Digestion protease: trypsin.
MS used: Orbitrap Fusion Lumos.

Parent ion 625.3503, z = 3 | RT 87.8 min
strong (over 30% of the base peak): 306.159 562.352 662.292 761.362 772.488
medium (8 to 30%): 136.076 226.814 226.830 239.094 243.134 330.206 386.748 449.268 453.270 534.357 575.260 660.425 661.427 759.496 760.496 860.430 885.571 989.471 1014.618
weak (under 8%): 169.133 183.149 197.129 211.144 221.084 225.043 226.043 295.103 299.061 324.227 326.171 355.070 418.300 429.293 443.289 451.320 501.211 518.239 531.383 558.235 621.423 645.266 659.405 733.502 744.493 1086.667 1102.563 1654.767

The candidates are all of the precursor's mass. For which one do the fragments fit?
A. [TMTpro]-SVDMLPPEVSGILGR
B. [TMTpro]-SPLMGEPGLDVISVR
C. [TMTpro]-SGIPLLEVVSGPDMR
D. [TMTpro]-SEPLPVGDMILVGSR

Answer: C ([TMTpro]-SGIPLLEVVSGPDMR). Match counts for b and y ions: 0 for A, 0 for B, 14 for C and 0 for D.

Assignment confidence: 99%
Marked peaks:
183.149  internal IP-CO
211.144  internal IP
243.134  internal LE
306.159  y2
324.227  internal IPL
449.268  b2
453.270  internal PLLE
501.211  y4-NH3
518.239  y4
534.357  a3
558.235  y5-NH3
562.352  b3
575.260  y5
645.266  y6-NH3
659.405  b4
662.292  y6
744.493  a5
761.362  y7
772.488  b5
860.430  y8
885.571  b6
989.471  y9
1014.618  b7
1102.563  y10